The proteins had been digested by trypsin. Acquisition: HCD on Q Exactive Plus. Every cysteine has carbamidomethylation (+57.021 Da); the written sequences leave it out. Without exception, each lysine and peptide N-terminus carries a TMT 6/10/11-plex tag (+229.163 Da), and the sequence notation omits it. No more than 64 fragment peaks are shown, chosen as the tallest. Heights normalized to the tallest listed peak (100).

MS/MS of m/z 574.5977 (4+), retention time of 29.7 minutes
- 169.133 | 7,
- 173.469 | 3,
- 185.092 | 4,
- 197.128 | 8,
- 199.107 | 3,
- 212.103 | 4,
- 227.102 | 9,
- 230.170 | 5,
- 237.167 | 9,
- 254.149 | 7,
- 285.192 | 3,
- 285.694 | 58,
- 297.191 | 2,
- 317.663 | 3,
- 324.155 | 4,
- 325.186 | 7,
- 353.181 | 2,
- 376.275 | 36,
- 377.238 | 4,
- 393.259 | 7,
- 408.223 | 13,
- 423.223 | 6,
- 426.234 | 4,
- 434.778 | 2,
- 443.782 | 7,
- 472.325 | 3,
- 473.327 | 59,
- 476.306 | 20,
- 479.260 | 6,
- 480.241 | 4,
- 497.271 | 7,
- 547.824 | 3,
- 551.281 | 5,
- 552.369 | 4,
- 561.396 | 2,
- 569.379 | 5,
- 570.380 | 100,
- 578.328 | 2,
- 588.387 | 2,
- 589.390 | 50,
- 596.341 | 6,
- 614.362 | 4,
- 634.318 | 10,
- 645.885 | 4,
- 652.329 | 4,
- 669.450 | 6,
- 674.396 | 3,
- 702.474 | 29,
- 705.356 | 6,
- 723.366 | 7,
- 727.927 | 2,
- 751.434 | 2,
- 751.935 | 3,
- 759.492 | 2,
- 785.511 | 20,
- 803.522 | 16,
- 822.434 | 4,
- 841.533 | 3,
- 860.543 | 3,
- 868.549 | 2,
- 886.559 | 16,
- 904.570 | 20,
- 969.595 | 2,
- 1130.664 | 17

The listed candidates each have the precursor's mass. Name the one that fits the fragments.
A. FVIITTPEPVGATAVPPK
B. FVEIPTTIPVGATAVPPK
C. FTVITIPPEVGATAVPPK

A (FVIITTPEPVGATAVPPK). Totals of matched b and y ions: 15 for A, 11 for B and 10 for C.

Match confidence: 99%
Annotated peaks: 570.380 (y3), 473.327 (y2), 285.694 (y3++), 589.390 (b3), 376.275 (y1), 702.474 (b4), 785.511 (b5-H2O), 904.570 (b6), 476.306 (b2), 1130.664 (b8), 803.522 (b5), 886.559 (b6-H2O), 227.102 (PE internal), 237.167 (y2++), 197.128 (PV internal), 169.133 (PV-CO internal), 254.149 (PVG internal), 325.186 (PVGA internal), 497.271 (PVGATA internal), 423.223 (PEPV internal), 669.450 (y4), 551.281 (PEPVGA internal), 230.170 (whole tag), 377.238 (b1), 324.155 (PEP internal), 480.241 (PEPVG internal), 426.234 (PVGAT internal), 552.369 (y3-H2O), 199.107 (TP internal), 841.533 (y6), 561.396 (a3), 969.595 (y8)